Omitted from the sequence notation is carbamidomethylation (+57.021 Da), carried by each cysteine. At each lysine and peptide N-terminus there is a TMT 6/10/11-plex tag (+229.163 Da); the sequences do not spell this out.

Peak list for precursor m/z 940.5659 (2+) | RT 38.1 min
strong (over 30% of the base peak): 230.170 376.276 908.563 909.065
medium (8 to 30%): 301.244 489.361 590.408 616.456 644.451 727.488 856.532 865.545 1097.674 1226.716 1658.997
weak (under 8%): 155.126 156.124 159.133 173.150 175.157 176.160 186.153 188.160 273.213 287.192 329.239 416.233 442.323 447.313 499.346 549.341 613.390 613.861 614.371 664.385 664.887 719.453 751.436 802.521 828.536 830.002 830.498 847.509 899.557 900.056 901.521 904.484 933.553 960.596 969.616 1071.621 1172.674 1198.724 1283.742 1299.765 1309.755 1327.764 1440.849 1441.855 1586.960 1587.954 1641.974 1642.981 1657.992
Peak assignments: 230.170 (intact tag), 287.192 (b1), 376.276 (y1), 489.361 (y2), 590.408 (y3), 616.456 (a2), 644.451 (b2), 719.453 (y4), 727.488 (b3-CH4SO), 847.509 (y5), 856.532 (b4-CH4SO), 908.563 (parent-CH4SO²⁺), 909.065 (parent-CH4SO²⁺ isotope), 960.596 (y6), 969.616 (b5-CH4SO), 1071.621 (y7-H2O), 1097.674 (b6-CH4SO), 1172.674 (y8-CH4SO), 1226.716 (b7-CH4SO), 1327.764 (b8-CH4SO), 1440.849 (b9-CH4SO), 1441.855 (b9-CH4SO isotope)
Likeliest peptide: GKM(ox)ELQETIK
Certainty: firm
Modifications: oxidation on M3 | Molecular formula: C74[13C]12H149N16[15N]3O24S | Calculated monoisotopic mass: 1879.1057 Da | Error: +6.1 ppm | Matched intensity: 68% | Bonds covered: 8 of 9 | Protein match: NADH dehydrogenase [ubiquinone] 1 alpha subcomplex subunit 6 (Ndufa6, Q9CQZ5) | Protein positions: 89-98 | Protein's organism: Mus musculus | Measured neutral mass: 1879.117 Da | Order taken from the database: M3-E4

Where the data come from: The biological source of the sample is Mus musculus. The proteins underwent trypsin digestion. Instrument: Q Exactive HF.